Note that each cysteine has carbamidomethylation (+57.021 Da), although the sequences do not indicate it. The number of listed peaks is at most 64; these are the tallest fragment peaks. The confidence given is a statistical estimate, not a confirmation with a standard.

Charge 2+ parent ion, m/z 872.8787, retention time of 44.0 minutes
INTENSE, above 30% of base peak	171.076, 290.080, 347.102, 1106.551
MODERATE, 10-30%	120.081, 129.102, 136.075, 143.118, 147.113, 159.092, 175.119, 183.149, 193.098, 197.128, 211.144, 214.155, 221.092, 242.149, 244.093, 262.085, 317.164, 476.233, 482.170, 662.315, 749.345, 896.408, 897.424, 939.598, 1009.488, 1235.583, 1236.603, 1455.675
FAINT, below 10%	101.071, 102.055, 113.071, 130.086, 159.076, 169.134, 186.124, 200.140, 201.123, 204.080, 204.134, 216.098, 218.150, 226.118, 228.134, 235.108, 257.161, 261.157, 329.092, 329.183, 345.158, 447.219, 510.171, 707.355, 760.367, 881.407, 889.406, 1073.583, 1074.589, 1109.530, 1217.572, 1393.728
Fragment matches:
imm. E	102.055
imm. F	120.081
y1-18	129.102
y1-17	130.086
imm. Y	136.075
y1	147.113
imm. W	159.092
int(PL-28)	183.149
int(GY-28)	193.098
y2-18	200.140
y2-17	201.123
int(PL)	211.144
y2	218.150
int(GY)	221.092
int(FS)	235.108
int(LF)	261.157
a2	262.085
b2	290.080
b3-18	329.092
y3-18	329.183
b3	347.102
y4	476.233
a4	482.170
b4	510.171
y5	662.315
y6	749.345
int(PLFSWE)	760.367
y7	896.408
y8	1009.488
y9	1106.551
y10-18	1217.572
y10	1235.583
y12	1455.675
ID: [Carbamyl]-DMGYEPLFSWEEAK, fair, 80%

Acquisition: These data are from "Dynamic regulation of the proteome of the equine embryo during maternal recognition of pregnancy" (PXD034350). The sample is from Equus caballus. Recorded for this sample: material: embryo (conceptus). Peptides were produced with trypsin as the protease. The instrument was Q Exactive HF, and the fragmentation method was HCD.